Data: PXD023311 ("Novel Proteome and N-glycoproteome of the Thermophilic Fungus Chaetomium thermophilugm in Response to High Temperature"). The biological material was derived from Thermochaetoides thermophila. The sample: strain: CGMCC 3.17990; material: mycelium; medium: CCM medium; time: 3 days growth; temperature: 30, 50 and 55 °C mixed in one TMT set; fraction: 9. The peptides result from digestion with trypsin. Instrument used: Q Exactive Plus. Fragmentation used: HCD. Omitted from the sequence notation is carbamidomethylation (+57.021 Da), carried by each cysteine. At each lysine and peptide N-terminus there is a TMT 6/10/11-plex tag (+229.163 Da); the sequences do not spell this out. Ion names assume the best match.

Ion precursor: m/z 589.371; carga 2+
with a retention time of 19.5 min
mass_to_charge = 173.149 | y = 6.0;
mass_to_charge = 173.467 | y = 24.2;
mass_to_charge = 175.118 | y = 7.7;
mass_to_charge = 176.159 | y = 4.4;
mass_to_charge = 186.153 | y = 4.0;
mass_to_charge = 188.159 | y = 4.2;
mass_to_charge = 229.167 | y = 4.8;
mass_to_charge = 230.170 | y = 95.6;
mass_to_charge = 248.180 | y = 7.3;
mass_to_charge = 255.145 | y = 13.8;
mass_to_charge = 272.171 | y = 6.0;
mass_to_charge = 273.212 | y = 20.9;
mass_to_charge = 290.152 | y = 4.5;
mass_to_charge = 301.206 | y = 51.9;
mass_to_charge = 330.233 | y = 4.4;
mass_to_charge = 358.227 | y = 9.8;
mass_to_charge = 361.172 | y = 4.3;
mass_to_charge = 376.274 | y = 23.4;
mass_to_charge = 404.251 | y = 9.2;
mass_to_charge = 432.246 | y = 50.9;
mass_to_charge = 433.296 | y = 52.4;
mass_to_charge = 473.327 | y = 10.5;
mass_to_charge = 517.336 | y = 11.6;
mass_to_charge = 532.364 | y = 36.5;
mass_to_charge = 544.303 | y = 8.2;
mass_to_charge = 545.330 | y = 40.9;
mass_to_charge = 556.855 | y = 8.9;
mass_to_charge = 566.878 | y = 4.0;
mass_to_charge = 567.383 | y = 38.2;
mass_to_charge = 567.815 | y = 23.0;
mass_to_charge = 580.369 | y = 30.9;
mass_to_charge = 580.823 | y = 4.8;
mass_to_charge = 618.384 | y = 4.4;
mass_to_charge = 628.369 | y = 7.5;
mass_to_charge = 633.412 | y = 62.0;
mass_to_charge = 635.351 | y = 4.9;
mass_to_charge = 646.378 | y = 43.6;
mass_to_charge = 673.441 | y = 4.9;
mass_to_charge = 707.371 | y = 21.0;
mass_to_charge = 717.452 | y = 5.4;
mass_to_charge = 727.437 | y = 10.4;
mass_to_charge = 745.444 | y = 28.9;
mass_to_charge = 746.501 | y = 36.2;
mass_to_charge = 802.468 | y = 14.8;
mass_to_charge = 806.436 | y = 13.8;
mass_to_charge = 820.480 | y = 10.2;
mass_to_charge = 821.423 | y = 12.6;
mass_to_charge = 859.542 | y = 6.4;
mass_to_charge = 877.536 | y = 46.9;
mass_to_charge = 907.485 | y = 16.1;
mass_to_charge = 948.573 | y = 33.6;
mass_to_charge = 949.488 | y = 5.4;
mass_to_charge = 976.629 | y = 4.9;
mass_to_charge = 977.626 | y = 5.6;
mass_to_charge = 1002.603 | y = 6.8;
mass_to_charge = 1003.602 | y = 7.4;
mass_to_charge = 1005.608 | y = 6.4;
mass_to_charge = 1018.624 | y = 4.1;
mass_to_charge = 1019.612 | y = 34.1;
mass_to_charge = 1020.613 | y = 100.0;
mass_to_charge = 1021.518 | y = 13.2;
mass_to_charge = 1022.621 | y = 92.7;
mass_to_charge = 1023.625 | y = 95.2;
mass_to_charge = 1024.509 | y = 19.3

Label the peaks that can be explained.
cleaved tag	230.170
a1	273.212
b1	301.206
y1	376.274
a2	404.251
b2	432.246
y2	433.296
a3	517.336
y3	532.364
b3	545.330
precursor-18^2	580.369
a4	618.384
b4-18	628.369
y4	633.412
b4	646.378
a5	717.452
b5-18	727.437
b5	745.444
y5	746.501
b6	802.468
y6	877.536

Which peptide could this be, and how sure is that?
1. AMLTVGK (99%)
Further peaks fit a co-eluting peptide: QWYVTPR (2+, m/z 589.83): y1 175.118, y2 272.171, b2 544.303, y5 635.351, b3 707.371, b4 806.436, y6 821.423, b5 907.485